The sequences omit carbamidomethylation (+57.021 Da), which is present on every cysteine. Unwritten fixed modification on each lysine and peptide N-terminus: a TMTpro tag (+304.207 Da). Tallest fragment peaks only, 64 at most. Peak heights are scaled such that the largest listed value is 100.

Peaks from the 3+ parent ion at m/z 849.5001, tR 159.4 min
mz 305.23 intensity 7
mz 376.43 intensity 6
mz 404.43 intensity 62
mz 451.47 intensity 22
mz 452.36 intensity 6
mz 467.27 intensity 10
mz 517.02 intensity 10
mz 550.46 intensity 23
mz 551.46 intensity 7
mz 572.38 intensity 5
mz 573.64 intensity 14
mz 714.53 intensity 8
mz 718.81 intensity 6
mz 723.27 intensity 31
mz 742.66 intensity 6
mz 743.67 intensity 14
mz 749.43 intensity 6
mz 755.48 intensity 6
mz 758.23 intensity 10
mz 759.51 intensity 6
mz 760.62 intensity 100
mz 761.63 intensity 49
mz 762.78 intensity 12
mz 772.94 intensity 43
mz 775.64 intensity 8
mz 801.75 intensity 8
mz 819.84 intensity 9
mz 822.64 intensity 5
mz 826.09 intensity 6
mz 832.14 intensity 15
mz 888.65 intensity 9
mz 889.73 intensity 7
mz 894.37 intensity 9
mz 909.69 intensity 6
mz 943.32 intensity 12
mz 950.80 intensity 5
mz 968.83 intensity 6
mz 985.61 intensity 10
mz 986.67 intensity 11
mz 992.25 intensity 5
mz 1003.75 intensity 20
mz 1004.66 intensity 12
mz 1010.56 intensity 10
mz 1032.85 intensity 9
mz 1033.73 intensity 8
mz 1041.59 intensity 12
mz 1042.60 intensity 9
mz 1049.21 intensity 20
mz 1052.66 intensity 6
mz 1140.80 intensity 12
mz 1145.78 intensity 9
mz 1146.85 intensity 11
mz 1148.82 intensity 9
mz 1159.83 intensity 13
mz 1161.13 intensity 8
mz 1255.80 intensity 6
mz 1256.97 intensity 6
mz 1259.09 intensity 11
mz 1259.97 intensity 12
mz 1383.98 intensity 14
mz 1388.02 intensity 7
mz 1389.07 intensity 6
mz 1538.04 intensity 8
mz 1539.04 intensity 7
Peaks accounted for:
| m/z | ion |
|---|---|
| 451.47 | y1 +K |
| 550.46 | y2 +V |
| 760.62 | y4 +PI |
| 888.65 | y5 +Q |
| 1003.75 | y6 +D |
| 1159.83 | y8 +GV |
| 758.23 | y11++ +LIE |
| 404.43 | b1 +V |
| 572.38 | b3 +PA |
| 1032.85 | b7 |
| 517.02 | b7++ |
| 1145.78 | b8 +L |
| 573.64 | b8++ |
| 1388.02 | b10 +IE |
| 723.27 | b11++ +G |
| 772.94 | b12++ +V |
| 742.66 | y4-H2O |
| 986.67 | y6-NH3 |
| 1383.98 | y10-H2O |
| 950.80 | y14-H2O++ |
| 376.43 | a1 |
| 743.67 | y4-NH3 or b5 |
| 894.37 | b14++ or y13-NH3++ |
| 452.36 | y1 iso1 |
| 551.46 | y2 iso1 |
| 761.63 | y4 iso1 |
| 889.73 | y5 iso1 |
| 1004.66 | y6 iso1 |
| 1389.07 | b10 iso1 |
Ranking: {"VPAGNW(kyn)VLIEGVDQPIVK": "90%"}
Mods: oxidation to kynurenine on W6 | Elemental formula: C105[13C]14H194N24[15N]4O32 | Mass error: +0.8 ppm | Bond coverage: 11 of 17 | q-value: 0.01 | Protein's organism: Homo sapiens | Measured neutral mass: 2545.478 Da

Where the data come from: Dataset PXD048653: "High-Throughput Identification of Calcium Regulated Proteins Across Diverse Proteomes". The biological source of the sample is Homo sapiens. Proteome integral solubility alteration (PISA) thermal stability assays were used to find proteins whose thermostability changes with calcium, across human cell lysate, yeast lysate and mouse mitochondria. In these runs, HEK293T lysates treated with EGTA, calcium, magnesium or calcium plus magnesium were heated over a 42-62 °C gradient, and the soluble fractions were TMTpro-multiplexed and fractionated. Experimental condition: strain: HEK293T; material: cell lysate, soluble fraction after heating; treatment: thermal gradient 42-62 °C (PISA). Digestion was done with trypsin. Instrument: Orbitrap Eclipse (fragmentation by CID). Fragment m/z values are accurate only to about 0.5.